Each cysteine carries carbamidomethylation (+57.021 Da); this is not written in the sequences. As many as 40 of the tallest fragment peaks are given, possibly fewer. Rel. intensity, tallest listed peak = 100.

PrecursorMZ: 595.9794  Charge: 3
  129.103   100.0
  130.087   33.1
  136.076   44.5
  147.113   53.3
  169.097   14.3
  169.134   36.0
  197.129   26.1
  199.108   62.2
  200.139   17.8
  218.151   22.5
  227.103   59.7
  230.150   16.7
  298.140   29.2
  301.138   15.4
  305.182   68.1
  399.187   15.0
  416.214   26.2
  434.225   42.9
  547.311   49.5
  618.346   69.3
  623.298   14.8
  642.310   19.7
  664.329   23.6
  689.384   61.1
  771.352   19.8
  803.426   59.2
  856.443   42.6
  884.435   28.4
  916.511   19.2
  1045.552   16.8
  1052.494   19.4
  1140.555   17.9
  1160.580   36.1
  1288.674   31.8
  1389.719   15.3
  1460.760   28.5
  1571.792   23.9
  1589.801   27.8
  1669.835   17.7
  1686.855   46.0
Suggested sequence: VPEATKDELNAALESAK
Reliability: near certain, 99%
Modifications: none | Elemental formula: C76H128N20O29 | Calculated monoisotopic mass: 1784.9156 Da | Precursor error: +0.4 ppm | Matched intensity: 82% | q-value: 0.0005 | Neutral mass: 1784.916 Da | Residues the ladder does not order: none
Explained peaks:
ion	m/z
y1-18	129.103
y1-17	130.087
y1	147.113
a2	169.134
b2	197.129
int PE-28	199.108
y2-18	200.139
y2	218.151
int PE	227.103
int TK	230.150
int PEA	298.140
y3	305.182
int PEAT	399.187
y4-18	416.214
y4	434.225
y5	547.311
y6	618.346
int PEATKD	642.310
y7	689.384
y8	803.426
y9	916.511
y10	1045.552
y11	1160.580
y12	1288.674
y13	1389.719
y14	1460.760
y15-18	1571.792
y15	1589.801
y16-17	1669.835
y16	1686.855

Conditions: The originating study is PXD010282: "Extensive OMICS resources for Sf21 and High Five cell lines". The study's record names Spodoptera frugiperda and Trichoplusia ni. Sample conditions: strain: Sf21; material: cells; extract: tryptic peptides, high pH reversed-phase prefractionated; method: MaxQuant Andromeda peak list, HCD FTMS. Protease: trypsin. These are deconvoluted peaks, so an ion of higher charge, the precursor included, can appear at its 1+ m/z.